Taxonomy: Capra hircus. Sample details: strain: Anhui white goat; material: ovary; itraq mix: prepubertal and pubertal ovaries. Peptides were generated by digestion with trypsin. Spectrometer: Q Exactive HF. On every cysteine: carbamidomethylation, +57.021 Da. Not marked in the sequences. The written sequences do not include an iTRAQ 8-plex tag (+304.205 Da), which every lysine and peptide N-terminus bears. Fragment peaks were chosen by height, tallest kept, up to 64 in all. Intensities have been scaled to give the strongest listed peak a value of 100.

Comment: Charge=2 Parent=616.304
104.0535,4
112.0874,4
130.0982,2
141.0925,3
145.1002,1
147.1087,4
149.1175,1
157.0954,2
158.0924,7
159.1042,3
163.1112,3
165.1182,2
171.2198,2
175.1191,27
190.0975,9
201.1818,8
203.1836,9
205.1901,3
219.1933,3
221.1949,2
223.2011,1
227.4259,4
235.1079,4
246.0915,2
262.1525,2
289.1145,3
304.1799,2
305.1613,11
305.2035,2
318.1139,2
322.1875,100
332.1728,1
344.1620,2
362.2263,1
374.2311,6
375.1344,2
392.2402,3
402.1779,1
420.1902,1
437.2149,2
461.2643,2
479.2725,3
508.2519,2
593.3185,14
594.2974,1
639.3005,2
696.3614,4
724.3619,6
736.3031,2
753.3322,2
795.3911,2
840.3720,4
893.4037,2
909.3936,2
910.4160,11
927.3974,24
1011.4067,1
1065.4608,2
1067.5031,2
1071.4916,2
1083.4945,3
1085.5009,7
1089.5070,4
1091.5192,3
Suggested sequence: SSNMADFR
Conf.: 0.99
Monoisotopic mass: 1230.5970 Da | Share of listed intensity explained: 61% | Cleavages seen: 7 of 7 | Observed mass: 1230.593 Da | Stretches of unproven order: none
Fragment annotation: y2 (322.19); y1 (175.12); b3 (593.32); y2-NH3 (305.16); b6 (910.42); y1-NH3 (158.09); b4 (724.36); y7 (840.37); R-NH3 immonium (112.09); a4 (696.36); M immonium (104.05); b1 (392.24); b2 (479.27); b5 (795.39); y4 (508.25); y6 (753.33); y5 (639.30); internal MAD (318.11); b2-H2O (461.26); y3 (437.21); internal NM (246.09); b6-NH3 (893.40); y6-NH3 (736.30); y3-NH3 (420.19)